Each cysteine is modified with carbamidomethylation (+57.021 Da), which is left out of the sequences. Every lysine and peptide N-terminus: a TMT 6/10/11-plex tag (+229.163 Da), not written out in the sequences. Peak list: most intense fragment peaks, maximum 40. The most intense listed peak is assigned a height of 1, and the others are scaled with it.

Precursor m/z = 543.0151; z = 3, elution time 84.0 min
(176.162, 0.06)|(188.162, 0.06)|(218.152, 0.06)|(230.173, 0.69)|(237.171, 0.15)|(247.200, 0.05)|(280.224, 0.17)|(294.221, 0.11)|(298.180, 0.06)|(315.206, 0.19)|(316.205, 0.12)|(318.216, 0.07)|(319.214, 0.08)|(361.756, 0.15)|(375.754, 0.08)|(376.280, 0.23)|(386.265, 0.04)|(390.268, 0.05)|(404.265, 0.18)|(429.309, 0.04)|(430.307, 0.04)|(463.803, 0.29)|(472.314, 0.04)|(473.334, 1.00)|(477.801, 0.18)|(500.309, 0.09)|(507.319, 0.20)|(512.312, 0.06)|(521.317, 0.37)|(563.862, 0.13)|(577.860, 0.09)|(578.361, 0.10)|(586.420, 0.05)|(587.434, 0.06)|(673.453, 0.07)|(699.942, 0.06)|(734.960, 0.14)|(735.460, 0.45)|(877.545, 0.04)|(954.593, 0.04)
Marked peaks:
| m/z | ion |
|---|---|
| 376.280 | y1 |
| 473.334 | y2 |
| 237.171 | y2 2+ |
| 586.420 | y3 |
| 673.453 | y4 |
| 877.545 | y6 |
| 587.434 | b1 |
| 294.221 | b1 2+ |
| 375.754 | b2 2+ |
| 404.265 | b3 2+ |
| 954.593 | b4 |
| 477.801 | b4 2+ |
| 521.317 | b5 2+ |
| 577.860 | b6 2+ |
| 512.312 | b5-H2O 2+ |
| 298.180 | internal-SLP |
| 230.173 | tag ion |
| 578.361 | b6 2+ isotope |
Proposed peptides:
- KYGFSLPK (prob. 0.99)
PTMs: only the fixed ones
Calculated monoisotopic mass: 1626.0113 Da
Error: +7.4 ppm
Matched intensity: 58%
Bond coverage: 7 of 7
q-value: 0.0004

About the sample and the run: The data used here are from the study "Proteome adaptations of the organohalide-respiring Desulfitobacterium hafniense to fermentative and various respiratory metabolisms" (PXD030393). Sampled organism(s): Desulfitobacterium hafniense DCB-2. Experimental condition: strain: DCB-2; material: cells; extract: OFF-Gel peptide fraction; fraction: 12. Peptides were generated by digestion with trypsin. MS2 spectra: HCD, acquired on Orbitrap Fusion Lumos.